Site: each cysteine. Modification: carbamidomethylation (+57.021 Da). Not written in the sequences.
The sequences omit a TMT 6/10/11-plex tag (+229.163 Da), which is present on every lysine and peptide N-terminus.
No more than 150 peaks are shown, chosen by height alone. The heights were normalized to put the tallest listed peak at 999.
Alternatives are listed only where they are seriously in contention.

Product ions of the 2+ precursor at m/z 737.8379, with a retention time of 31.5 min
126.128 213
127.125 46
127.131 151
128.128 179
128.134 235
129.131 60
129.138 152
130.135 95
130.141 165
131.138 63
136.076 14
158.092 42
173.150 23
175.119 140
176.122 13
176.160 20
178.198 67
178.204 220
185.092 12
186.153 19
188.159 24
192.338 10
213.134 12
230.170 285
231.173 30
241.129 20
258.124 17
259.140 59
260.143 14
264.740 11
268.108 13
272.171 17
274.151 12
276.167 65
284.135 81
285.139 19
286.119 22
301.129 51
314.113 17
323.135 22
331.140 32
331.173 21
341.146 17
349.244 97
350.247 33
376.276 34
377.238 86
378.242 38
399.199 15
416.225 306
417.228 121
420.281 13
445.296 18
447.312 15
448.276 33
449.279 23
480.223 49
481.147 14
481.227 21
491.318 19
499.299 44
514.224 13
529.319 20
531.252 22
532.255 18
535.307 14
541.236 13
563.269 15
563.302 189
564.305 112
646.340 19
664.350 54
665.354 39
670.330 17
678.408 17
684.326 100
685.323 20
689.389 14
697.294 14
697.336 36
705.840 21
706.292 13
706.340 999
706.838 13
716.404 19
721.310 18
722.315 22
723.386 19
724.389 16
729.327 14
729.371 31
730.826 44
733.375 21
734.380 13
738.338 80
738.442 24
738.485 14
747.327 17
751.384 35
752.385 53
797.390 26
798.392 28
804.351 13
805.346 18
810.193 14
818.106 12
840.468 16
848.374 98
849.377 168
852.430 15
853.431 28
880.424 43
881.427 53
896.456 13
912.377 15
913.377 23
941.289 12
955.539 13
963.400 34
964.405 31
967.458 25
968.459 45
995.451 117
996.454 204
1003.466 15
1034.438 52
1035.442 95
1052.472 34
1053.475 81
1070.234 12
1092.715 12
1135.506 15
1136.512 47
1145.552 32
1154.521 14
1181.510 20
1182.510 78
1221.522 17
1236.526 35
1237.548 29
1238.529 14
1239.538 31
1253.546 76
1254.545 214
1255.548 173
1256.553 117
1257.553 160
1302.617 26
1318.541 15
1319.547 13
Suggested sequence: FADTSEDGM[+15.9949]TR
Est. probability: 0.99
Elemental formula: C57[13C]4H96N15[15N]O24S | Calculated monoisotopic mass: 1473.6609 Da | Mass error: +0.3 ppm | Explained intensity: 46% | Cleavages seen: 10 of 10 | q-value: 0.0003 | Protein's organism: Mus musculus
Marked peaks: y(1) (175.119), y(2) (276.167), y(4) (480.223), y(8) (912.377), b(1) (377.238), b(2) (448.276), b(3) (563.302), b(4) (664.350), b(5) (751.384), b(6) (880.424), b(7) (995.451), b(8) (1052.472), y(1)-NH3 (158.092), y(2)-NH3 (259.140), y(4)-CH4SO (416.225), y(5)-CH4SO (531.252), y(7)-CH4SO (747.327), y(8)-CH4SO (848.374), y(9)-CH4SO (963.400), y(10)-CH4SO (1034.438), b(4)-H2O (646.340), b(5)-H2O (733.375), b(9)-CH4SO (1135.506), a(1) (349.244), a(2) (420.281), a(3) (535.307), a(5) (723.386), a(6) (852.430), a(7) (967.458), parent-CH4SO++ (705.840), parent-NH3++ (729.327), intact tag (230.170), reporter ion (126.128), reporter ion (127.125), reporter ion (127.131), reporter ion (128.128), reporter ion (128.134), reporter ion (129.131), reporter ion (129.138), reporter ion (130.135), reporter ion (130.141), reporter ion (131.138), y(1) isotope (176.122), intact tag isotope (231.173), y(2)-NH3 isotope (260.143), a(1) isotope (350.247), b(1) isotope (378.242), y(4)-CH4SO isotope (417.228), y(4) isotope (481.227), b(3) isotope (564.305), b(4) isotope (665.354), a(5) isotope (724.389), b(5)-H2O isotope (734.380), y(9)-CH4SO isotope (964.405)

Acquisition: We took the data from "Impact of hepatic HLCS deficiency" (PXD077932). The material is from Mus musculus. Recorded for this sample: run type: fraction series; material: liver; genotype: Hlcs floxed; time: 24 h fasted; tmt mix: eGFP-injected control and iCre-injected Hlcs liver knockout; fraction: 10. The digesting enzyme was trypsin. Spectra were acquired by HCD fragmentation; the instrument was Orbitrap Fusion Lumos.